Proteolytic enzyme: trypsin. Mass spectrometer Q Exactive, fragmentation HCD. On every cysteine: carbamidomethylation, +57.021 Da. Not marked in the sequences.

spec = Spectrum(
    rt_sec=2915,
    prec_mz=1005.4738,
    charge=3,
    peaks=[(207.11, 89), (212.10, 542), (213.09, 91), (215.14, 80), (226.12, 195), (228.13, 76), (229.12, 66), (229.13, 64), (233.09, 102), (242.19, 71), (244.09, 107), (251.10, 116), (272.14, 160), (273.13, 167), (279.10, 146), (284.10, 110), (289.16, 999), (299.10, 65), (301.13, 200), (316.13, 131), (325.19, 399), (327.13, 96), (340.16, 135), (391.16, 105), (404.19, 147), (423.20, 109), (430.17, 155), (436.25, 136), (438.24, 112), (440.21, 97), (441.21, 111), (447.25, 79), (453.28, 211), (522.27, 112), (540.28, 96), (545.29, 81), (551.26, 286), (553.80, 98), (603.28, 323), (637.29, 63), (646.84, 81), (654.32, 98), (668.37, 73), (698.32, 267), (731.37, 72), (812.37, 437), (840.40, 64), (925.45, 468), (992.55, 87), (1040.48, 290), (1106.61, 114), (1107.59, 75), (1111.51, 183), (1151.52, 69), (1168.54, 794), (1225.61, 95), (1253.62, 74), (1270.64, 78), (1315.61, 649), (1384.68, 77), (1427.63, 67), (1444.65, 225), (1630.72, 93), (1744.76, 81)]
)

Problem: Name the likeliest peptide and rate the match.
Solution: YDPNLKPQNTVNWEFGADLNFFDNR
Assignment confidence: almost certain

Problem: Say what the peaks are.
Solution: y_2 at 289.16, y_10 at 1168.54, y_11 at 1315.61, int PN at 212.10, y_7 at 925.45, y_6 at 812.37, int PNL at 325.19, b_5 at 603.28, y_8 at 1040.48, y_4 at 551.26, y_5 at 698.32, y_12 at 1444.65, int PNLK at 453.28, int NW at 301.13, int PQ at 226.12, y_9 at 1111.51, int NW-CO at 273.13, y_2-NH3 at 272.14, int NWE at 430.17, y_3 at 404.19, b_2 at 279.10, int PQN at 340.16, int WE at 316.13, a_2 at 251.10, int PQNT at 441.21, int GAD at 244.09, int FGAD at 391.16, int PQNTVN at 654.32, int DPNL at 440.21, int DPN at 327.13, int PQNTV at 540.28, y_13 at 1630.72, int DP at 213.09, y_14 at 1744.76, b_11 at 1270.64, b_12 at 1384.68, int NL at 228.13, b_11-NH3 at 1253.62, b_6 at 731.37, int LK at 242.19, y_10-NH3 at 1151.52, y_12-NH3 at 1427.63, int DL at 229.12

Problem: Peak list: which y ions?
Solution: y2, y3, y4, y5, y6, y7, y8, y9, y10, y11, y12, y13 and y14.

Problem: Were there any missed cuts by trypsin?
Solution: None.